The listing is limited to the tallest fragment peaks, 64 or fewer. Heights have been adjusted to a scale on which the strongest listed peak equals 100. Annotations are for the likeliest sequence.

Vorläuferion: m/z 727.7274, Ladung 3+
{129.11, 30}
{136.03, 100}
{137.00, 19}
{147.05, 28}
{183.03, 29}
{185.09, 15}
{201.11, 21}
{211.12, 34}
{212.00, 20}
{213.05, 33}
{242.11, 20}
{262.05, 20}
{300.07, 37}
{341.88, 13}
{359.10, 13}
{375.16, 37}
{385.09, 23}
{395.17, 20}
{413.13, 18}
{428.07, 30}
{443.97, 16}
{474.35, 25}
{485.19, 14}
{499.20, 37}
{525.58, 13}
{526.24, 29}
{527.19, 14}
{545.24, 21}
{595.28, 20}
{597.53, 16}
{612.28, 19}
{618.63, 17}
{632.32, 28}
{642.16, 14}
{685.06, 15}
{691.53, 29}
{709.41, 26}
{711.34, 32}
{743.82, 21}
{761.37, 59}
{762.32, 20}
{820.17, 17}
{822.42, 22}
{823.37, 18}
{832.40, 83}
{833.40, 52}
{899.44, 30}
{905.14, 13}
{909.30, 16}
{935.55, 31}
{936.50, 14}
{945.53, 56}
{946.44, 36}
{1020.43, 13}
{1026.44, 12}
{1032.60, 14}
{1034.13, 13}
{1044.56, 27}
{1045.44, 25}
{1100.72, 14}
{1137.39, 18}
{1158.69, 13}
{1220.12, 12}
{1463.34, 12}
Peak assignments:
- 129.11: y(1)-H2O
- 147.05: y(1)
- 185.09: b(2)-H2O
- 262.05: y(2)
- 300.07: b(3)
- 375.16: y(3)
- 395.17: b(4)-H2O
- 413.13: b(4)
- 474.35: y(4)
- 526.24: b(5)
- 545.24: y(5)
- 595.28: a(6)
- 632.32: y(6)
- 711.34: b(14)++
- 761.37: y(7)
- 762.32: y(7) 13C
- 832.40: y(8)
- 833.40: y(8) 13C
- 945.53: y(9)
- 946.44: y(9) 13C
- 1044.56: y(10)
Candidate: SDPILPNTDAIVLAESAVLDK (prob. 99%)
PTMs: none
Formula: C96H161N23O34
Neutral mass: 2180.160 Da
Order taken from the database: S1-P3, P6-I11

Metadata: Sample organism: Xenopus laevis. Sample details: material: egg extract; extract: biotinylated H3.3 N-terminal tail peptide pull-down, streptavidin beads. Enzyme used for proteolysis: trypsin. MS/MS on Orbitrap Fusion, fragmentation by HCD. Fragments were measured at unit resolution, so match them within 0.5 m/z.